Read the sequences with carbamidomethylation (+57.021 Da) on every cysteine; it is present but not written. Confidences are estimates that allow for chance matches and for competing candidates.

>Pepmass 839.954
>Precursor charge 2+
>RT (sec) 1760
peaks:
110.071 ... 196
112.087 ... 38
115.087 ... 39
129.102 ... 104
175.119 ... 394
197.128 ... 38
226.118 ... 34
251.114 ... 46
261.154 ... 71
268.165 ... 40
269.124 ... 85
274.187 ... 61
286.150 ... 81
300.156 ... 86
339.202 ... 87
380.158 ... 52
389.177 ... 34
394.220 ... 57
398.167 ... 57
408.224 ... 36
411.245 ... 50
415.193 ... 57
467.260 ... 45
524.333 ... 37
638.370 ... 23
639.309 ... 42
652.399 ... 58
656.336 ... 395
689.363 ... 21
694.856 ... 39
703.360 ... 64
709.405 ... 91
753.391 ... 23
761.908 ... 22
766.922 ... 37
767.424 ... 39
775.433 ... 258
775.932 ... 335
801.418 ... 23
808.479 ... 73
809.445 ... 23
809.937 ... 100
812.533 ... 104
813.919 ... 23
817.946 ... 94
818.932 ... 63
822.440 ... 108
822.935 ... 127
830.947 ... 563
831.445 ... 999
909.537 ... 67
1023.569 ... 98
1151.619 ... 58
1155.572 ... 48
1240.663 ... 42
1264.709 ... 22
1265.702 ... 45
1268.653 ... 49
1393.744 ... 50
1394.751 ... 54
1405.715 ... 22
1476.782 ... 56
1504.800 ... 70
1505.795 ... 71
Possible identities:
1. ERELQNTVANLHVR	99%
Chemical formula: C70H119N25O23
Calculated mass: 1677.8911 Da
Intensity explained: 76%
From protein: Secretory carrier-associated membrane protein 2 (SCAMP2, O15127)
Protein positions: 103-116
Observed mass: 1677.893 Da
Order taken from the database: none
Peak assignments: 175.12 is y1, 274.19 is y2, 411.25 is y3, 524.33 is y4, 638.37 is y5, 709.41 is y6, 808.48 is y7, 909.54 is y8, 1023.57 is y9, 1151.62 is y10, 1264.71 is y11, 1393.74 is y12, 775.43 is y13++, 286.15 is b2, 415.19 is b3, 656.34 is b5, 1155.57 is b10, 1268.65 is b11, 1405.72 is b12, 703.36 is b12++, 1504.80 is b13, 394.22 is y3-NH3, 766.92 is y13-NH3++, 269.12 is b2-NH3, 398.17 is b3-NH3, 639.31 is b5-NH3, 694.86 is b12-NH3++, 1240.66 is a11, 1476.78 is a13, 830.95 is precursor-H2O++, 831.45 is precursor-NH3++, 110.07 is imm(H), 112.09 is imm(R-NH3), 767.42 is y13-NH3++ iso1, 775.93 is y13++ iso1, 1394.75 is y12 iso1, 1505.80 is b13 iso1

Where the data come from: In terms of species, the sample is from Homo sapiens. The sample: run type: fraction series; strain: MHCC97H; material: cells; health: hepatocellular carcinoma; method: Q Exactive, data-dependent LC-MS/MS. Frag. method: HCD.